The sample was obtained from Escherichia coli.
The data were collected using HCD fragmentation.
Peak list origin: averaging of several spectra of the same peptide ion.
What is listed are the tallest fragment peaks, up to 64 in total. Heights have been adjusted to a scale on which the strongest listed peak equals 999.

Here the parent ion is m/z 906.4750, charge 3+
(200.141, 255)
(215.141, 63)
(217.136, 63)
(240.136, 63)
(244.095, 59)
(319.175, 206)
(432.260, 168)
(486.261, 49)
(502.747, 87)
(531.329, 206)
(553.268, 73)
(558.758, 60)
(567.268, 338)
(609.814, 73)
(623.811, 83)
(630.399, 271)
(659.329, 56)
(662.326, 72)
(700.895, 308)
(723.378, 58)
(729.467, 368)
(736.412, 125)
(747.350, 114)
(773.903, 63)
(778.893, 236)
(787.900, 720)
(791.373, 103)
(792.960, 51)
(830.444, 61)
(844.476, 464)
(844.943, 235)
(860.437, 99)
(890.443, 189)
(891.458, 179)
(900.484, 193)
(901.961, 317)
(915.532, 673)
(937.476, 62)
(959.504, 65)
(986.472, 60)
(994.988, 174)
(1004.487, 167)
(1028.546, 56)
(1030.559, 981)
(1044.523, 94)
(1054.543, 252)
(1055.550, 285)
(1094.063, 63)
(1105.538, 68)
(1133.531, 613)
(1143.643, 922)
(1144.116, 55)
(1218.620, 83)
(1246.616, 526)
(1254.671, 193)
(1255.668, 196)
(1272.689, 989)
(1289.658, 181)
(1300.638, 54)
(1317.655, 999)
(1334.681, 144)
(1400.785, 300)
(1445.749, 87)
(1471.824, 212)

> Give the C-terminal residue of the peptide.
R (arginine).

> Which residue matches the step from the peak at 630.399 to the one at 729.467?
Observed 99.068, residue mass 99.068, matched to valine (V).

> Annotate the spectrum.
200.141 internal AK, 244.095 internal NE, 319.175 y3, 432.260 y4, 486.261 internal KELD, 502.747 b9^2, 531.329 y5, 558.758 b10-NH3^2, 567.268 b10^2, 623.811 b11^2, 630.399 y6, 659.329 b12^2, 662.326 b6, 700.895 y13^2, 723.378 b13^2, 729.467 y7, 736.412 y14^2, 778.893 b14-H2O^2, 787.900 b14^2, 791.373 b7, 792.960 y15^2, 890.443 b8, 891.458 b8 13C, 900.484 precursor-H2O^3, 901.961 b16^2, 915.532 y9, 937.476 b17^2, 986.472 b9-H2O, 994.988 b18^2, 1004.487 b9, 1030.559 y10, 1044.523 b19^2, 1094.063 b20^2, 1105.538 a10, 1133.531 b10, 1143.643 y11, 1218.620 a11, 1246.616 b11, 1254.671 y12-H2O, 1255.668 y12-NH3, 1272.689 y12, 1289.658 a12, 1300.638 b12-NH3, 1317.655 b12, 1400.785 y13, 1445.749 b13, 1471.824 y14

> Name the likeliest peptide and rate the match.
FGSVRDEVNELAKELDADVVVIGSR
Certainty: 0.99